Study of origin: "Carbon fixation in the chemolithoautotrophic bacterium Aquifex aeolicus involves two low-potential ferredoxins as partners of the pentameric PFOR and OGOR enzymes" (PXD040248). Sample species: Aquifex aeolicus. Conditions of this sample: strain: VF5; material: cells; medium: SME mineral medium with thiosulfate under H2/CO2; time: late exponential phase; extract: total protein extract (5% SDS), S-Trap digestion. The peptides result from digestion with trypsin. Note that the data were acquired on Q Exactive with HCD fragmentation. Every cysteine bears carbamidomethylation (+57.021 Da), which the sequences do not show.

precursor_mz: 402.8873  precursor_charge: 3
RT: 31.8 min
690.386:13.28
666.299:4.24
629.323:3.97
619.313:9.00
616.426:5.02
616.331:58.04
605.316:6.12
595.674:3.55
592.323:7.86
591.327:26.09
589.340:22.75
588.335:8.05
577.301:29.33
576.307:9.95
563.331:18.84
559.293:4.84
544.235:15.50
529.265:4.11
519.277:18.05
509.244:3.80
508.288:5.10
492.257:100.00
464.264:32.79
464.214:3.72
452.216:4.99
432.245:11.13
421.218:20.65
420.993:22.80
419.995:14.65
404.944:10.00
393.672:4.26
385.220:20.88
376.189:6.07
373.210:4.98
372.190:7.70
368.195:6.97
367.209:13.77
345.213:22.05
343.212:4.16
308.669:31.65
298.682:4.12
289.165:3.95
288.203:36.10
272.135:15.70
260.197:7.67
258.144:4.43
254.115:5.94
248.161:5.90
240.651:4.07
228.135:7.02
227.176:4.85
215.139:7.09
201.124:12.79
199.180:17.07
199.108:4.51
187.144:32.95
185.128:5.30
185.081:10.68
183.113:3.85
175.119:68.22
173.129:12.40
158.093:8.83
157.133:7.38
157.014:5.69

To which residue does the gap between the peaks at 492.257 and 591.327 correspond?
That is a gap of 99.070, so it matches valine (V) (residue mass 99.068).

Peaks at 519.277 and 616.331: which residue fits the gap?
Difference 97.054, in line with proline (P) (residue mass 97.053).

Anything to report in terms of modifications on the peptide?
None to report.

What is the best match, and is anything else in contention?
RTYAVPSSPTK
Estimated confidence: 99%
Lower-ranked matches: none in contention

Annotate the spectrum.
492.26 b4; 616.33 y6; 464.26 a4; 308.67 y6²⁺; 591.33 b5; 345.21 y3; 421.22 b3; 563.33 a5; 519.28 y5; 432.25 y4; 248.16 y2

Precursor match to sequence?
The calculated value is m/z 402.8874, and the resulting error is -0.3 ppm.